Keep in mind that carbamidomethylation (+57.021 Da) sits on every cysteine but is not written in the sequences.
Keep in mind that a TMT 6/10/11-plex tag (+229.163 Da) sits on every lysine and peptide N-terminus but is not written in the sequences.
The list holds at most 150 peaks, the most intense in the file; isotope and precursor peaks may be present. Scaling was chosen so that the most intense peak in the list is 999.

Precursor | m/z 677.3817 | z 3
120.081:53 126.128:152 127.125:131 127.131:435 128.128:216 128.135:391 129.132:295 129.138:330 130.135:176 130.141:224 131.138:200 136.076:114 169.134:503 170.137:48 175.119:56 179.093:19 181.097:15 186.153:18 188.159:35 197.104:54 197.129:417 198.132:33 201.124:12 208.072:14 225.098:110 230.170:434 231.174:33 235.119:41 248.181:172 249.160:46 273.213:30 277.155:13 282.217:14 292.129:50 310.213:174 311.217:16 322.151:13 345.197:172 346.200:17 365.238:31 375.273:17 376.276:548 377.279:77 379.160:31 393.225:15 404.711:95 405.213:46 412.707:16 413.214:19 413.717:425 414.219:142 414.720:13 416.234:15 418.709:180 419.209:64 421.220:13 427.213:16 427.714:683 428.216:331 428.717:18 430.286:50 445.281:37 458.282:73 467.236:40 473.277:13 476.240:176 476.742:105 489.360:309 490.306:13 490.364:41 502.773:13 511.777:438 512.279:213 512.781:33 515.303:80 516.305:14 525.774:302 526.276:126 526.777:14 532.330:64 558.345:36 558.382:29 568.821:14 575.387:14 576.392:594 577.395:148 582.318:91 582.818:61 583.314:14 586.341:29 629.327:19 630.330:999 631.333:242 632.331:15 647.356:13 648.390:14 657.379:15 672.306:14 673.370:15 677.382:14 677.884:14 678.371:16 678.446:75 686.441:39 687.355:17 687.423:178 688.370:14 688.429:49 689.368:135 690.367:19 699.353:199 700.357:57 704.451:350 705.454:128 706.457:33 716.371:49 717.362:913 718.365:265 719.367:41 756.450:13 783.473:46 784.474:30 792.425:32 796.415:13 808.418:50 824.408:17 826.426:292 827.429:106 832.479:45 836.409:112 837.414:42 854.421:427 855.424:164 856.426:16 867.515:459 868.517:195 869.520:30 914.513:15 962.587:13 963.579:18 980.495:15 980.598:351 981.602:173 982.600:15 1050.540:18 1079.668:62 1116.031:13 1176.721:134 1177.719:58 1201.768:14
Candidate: DLGDSHPVLYQSLK
Reliability: 99%
Mods: only the fixed ones; Molecular formula: C86[13C]8H150N20[15N]2O27; Calculated mass: 2029.1250 Da; Bonds covered: 13 of 13; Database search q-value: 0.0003; Source protein: Ubiquitin-protein ligase E3A (UBE3A, Q05086); Species: Homo sapiens; Order taken from the database: none
Peak labels:
reporter: 126.128
reporter: 127.125
reporter: 127.131
reporter: 128.128
reporter: 128.135
reporter: 129.132
reporter: 129.138
reporter: 130.135
reporter: 130.141
reporter: 131.138
immonium Y: 136.076
int. PV-CO: 169.134
int. PV-CO M+1: 170.137
int. SH-CO: 197.104
int. PV: 197.129
int. PV M+1: 198.132
int. SL: 201.124
int. SH: 225.098
cleaved tag: 230.170
cleaved tag M+1: 231.174
int. HP: 235.119
int. LY-CO: 249.160
int. LY: 277.155
int. YQ: 292.129
int. PVL: 310.213
int. PVL M+1: 311.217
int. SHP: 322.151
b(1): 345.197
b(1) M+1: 346.200
y(1): 376.276
y(1) M+1: 377.279
int. YQS: 379.160
int. LYQ: 405.213
b(6)-H2O^2+: 418.709
b(6)-H2O^2+ M+1: 419.209
int. SHPV: 421.220
b(6)^2+: 427.714
b(6)^2+ M+1: 428.216
b(6)^2+ M+2: 428.717
a(2): 430.286
b(2): 458.282
b(7)-H2O^2+: 467.236
int. PVLY: 473.277
b(7)^2+: 476.240
b(7)^2+ M+1: 476.742
y(2): 489.360
y(2) M+1: 490.364
b(3): 515.303
b(3) M+1: 516.305
b(8)^2+: 525.774
b(8)^2+ M+1: 526.276
b(8)^2+ M+2: 526.777
y(3)-H2O: 558.382
y(3): 576.392
y(3) M+1: 577.395
b(9)^2+: 582.318
b(9)^2+ M+1: 582.818
b(9)^2+ M+2: 583.314
b(4): 630.330
b(4) M+1: 631.333
b(4) M+2: 632.331
y(9)-H2O^2+: 648.390
prec^3+: 677.382
y(4)-H2O: 686.441
y(4)-NH3: 687.423
int. PVLYQS: 688.370
y(4)-NH3 M+1: 688.429
a(5): 689.368
a(5) M+1: 690.367
b(5)-H2O: 699.353
b(5)-H2O M+1: 700.357
y(4): 704.451
y(4) M+1: 705.454
y(4) M+2: 706.457
b(5): 717.362
b(5) M+1: 718.365
b(5) M+2: 719.367
a(6): 826.426
a(6) M+1: 827.429
b(6)-H2O: 836.409
b(6)-H2O M+1: 837.414
b(6): 854.421
b(6) M+1: 855.424
b(6) M+2: 856.426
y(5): 867.515
y(5) M+1: 868.517
y(5) M+2: 869.520
y(6)-H2O: 962.587
y(6)-NH3: 963.579
y(6): 980.598
y(6) M+1: 981.602
y(6) M+2: 982.600
b(8): 1050.540
y(7): 1079.668
y(8): 1176.721
y(8) M+1: 1177.719

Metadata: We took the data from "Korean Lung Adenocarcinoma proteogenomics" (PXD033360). The biological material was derived from Homo sapiens. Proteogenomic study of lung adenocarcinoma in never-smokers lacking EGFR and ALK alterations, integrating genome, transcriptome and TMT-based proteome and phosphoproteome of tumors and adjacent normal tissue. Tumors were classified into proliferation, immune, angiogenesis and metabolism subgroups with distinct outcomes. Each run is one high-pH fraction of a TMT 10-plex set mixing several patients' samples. Experimental condition: material: lung tissue; clinical group: never-smoker lung adenocarcinoma without EGFR or ALK alteration; extract: tryptic peptides, high-pH reversed-phase fraction, global proteome; fraction: 20. Digestion: trypsin. The instrument was Q Exactive, and the fragmentation method was HCD.